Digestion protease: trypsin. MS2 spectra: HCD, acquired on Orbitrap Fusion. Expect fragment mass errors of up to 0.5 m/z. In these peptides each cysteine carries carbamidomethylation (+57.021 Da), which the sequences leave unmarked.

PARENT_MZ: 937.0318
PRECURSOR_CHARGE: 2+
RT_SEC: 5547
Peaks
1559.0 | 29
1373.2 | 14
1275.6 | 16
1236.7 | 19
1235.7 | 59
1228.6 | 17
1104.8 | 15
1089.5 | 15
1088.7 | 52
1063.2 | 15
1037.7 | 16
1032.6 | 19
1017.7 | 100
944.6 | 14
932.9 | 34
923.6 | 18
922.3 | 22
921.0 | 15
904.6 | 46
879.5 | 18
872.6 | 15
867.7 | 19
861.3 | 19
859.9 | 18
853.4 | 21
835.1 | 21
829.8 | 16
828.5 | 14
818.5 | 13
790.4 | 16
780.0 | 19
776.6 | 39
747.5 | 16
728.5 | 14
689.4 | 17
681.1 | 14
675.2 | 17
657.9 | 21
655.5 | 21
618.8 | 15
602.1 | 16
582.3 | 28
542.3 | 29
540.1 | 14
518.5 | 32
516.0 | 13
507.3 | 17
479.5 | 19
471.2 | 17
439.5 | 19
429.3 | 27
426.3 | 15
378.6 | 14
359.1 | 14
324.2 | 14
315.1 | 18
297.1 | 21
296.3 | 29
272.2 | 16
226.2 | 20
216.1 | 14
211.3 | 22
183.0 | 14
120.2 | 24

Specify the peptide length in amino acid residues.
It has 18 residues.

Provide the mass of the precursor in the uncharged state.
1872.049 Da, i.e. (m/z − 1.00728) × 2.

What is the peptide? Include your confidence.
* VSQPLIFAIQSASTAALR, probability 0.99

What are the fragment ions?
120.2: immonium F; 675.2: y13++; 689.4: y7; 776.6: y8; 780.0: y15++; 828.5: a8; 904.6: y9; 1017.7: y10; 1088.7: y11; 1235.7: y12; 1236.7: y12 M+1; 1559.0: y15

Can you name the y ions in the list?
y7, y8, y9, y10, y11, y12, y13 and y15.